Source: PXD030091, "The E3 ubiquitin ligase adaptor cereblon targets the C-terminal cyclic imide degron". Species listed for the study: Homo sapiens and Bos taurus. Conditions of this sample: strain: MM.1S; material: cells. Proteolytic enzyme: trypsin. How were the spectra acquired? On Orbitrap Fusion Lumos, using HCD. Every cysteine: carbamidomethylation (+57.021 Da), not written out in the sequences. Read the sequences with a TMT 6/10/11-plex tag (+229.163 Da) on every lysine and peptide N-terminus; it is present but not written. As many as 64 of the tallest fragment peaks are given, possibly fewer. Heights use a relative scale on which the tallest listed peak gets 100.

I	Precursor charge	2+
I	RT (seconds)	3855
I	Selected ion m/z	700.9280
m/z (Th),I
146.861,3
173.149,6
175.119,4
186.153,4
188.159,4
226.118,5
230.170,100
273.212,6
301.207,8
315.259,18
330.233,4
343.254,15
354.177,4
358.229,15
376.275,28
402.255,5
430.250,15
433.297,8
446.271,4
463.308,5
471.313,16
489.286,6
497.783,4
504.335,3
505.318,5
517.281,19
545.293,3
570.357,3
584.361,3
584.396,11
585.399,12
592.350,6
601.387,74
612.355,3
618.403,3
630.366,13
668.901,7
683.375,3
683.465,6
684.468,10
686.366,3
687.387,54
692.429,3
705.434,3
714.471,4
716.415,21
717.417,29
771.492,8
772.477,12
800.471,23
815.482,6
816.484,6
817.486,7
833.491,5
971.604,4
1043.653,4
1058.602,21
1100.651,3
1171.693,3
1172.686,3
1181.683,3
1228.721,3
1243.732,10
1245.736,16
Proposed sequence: AESLGIPQK
Estimated probability: 0.99
PTMs: only the fixed ones; Error: -1.9 ppm; Matched intensity: 54%; Cleavages seen: 8 of 8; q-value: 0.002; Measured neutral mass: 1399.841 Da; Residues the ladder does not order: none
Fragment annotation:
- 230.170: cleaved tag
- 273.212: a1
- 301.207: b1
- 376.275: y1
- 402.255: a2
- 430.250: b2
- 489.286: a3
- 504.335: y2
- 517.281: b3
- 584.361: y3-NH3
- 601.387: y3
- 612.355: b4-H2O
- 630.366: b4
- 687.387: b5
- 714.471: y4
- 771.492: y5
- 772.477: a6
- 800.471: b6
- 971.604: y7
- 1100.651: y8